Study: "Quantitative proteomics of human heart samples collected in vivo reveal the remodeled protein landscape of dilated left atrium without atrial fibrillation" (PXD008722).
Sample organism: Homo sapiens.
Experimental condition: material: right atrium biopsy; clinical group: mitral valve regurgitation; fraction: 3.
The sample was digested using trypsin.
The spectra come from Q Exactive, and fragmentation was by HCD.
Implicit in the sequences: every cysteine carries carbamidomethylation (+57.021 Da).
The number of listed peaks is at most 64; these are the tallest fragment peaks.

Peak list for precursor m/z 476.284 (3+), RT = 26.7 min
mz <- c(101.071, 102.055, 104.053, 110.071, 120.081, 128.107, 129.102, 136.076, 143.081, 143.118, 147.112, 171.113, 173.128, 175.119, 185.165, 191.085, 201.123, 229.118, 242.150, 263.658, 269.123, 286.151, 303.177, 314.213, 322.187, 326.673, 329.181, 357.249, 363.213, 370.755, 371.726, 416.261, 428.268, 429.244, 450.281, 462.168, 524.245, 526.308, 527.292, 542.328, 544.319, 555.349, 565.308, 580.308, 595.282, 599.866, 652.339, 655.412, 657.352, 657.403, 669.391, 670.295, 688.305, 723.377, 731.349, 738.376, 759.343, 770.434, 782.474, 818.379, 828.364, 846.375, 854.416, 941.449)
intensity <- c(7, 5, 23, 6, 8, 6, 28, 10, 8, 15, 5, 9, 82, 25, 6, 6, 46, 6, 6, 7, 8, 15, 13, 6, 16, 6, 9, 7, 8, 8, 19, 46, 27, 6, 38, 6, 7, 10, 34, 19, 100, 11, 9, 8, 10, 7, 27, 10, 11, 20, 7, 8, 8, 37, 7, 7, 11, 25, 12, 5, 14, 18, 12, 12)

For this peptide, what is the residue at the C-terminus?
Arginine [R].

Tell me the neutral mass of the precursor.
With 1.00728 as the proton mass, (m/z − 1.00728) × 3 = 1425.830 Da.

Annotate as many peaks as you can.
y1 +R 175.12; y2 +Q 303.18; y3 +L 416.26; y4 +Q 544.32; y5 +I 657.40; y10++ 599.87; b2 +DL 229.12; b5 +KKG 542.33; b6 +D 657.35; b6++ 329.18; b7 +I 770.43; y2-NH3 286.15; y4-H2O 526.31; y4-NH3 527.29; a2 201.12; internal-KKGD 429.24; imm. Q 101.07

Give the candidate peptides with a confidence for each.
DLKKGDIIQLQR (prob. 0.99)

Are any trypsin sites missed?
Yes, 2; the enzyme did not cut after K3 and K4.

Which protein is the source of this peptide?
Bifunctional glutamate/proline--tRNA ligase (EPRS1, P07814), residues 663 to 674.